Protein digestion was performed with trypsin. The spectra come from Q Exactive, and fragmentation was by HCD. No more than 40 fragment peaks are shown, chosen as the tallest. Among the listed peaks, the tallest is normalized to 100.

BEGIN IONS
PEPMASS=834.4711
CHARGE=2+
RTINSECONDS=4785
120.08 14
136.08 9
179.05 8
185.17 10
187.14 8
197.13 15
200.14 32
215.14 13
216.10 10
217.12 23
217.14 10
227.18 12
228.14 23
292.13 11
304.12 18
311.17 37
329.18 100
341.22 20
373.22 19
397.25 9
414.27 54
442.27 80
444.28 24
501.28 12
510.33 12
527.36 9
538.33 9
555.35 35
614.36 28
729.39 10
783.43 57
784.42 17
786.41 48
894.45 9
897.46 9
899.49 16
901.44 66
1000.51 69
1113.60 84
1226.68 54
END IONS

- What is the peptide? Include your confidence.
  LTNIILVDGDLQRPT
Probability: 99%

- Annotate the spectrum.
  187.14 a2; 197.13 b2-H2O; 200.14 NI-CO internal; 215.14 b2; 216.10 TN internal; 217.12 y2; 227.18 II internal; 228.14 NI internal; 311.17 b3-H2O; 329.18 b3; 341.22 NII internal; 373.22 y3; 414.27 a4; 442.27 b4; 501.28 y4; 527.36 a5; 538.33 b5-NH3; 555.35 b5; 614.36 y5; 729.39 y6; 786.41 y7; 901.44 y8; 1000.51 y9; 1113.60 y10; 1226.68 y11